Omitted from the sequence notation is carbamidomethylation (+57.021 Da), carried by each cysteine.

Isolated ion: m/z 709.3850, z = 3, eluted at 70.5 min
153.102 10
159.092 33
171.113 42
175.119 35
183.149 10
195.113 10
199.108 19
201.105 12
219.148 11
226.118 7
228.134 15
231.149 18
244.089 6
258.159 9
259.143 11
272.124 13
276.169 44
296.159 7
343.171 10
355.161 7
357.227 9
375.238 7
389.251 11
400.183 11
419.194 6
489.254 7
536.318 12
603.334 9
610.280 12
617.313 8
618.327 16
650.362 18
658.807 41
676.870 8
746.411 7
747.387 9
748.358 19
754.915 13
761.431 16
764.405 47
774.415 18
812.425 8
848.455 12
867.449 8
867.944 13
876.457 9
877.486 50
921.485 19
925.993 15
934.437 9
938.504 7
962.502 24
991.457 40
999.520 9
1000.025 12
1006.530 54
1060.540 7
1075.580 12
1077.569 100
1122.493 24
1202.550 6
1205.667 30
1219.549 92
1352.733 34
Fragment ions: {"175.119": "y1 +R", "389.251": "y3 +LT", "536.318": "y4 +F", "650.362": "y5 +N", "764.405": "y6 +N", "877.486": "y7 +L", "1006.530": "y8 +E", "1077.569": "y9 +A", "1205.667": "y10 +K", "603.334": "y10^2", "1352.733": "y11 +F", "676.870": "y11^2", "754.915": "y13^2 +GV", "812.425": "y14^2 +D", "876.457": "y15^2 +Q", "999.520": "y17^2 +FV", "276.169": "b2 +KF", "375.238": "b3 +V", "618.327": "b5 +QD", "774.415": "b7 +GV", "921.485": "b8 +F", "925.993": "b16^2", "747.387": "y6-NH3", "1060.540": "y9-NH3", "867.449": "y15-H2O^2", "867.944": "y15-NH3^2", "258.159": "b2-H2O", "259.143": "b2-NH3", "357.227": "b3-H2O", "228.134": "internal VQ", "272.124": "internal DGV", "400.183": "internal VQDG", "419.194": "internal DGVF", "1000.025": "y17^2 isotope"}
First choice: KFVQDGVFKAELNNFLTR
Match confidence: confident, 99%
Precursor error: +0.5 ppm; Intensity explained: 56%; Protein: 40S ribosomal protein S3 (DPMN_117223, A0A9D4KPG3); Location: 10-27; Residues the ladder does not order: G6-V7

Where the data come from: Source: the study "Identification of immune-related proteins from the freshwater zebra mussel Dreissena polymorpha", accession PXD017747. Taxon: Dreissena polymorpha. The protease used was trypsin. Mass spectrometer used: Q Exactive HF.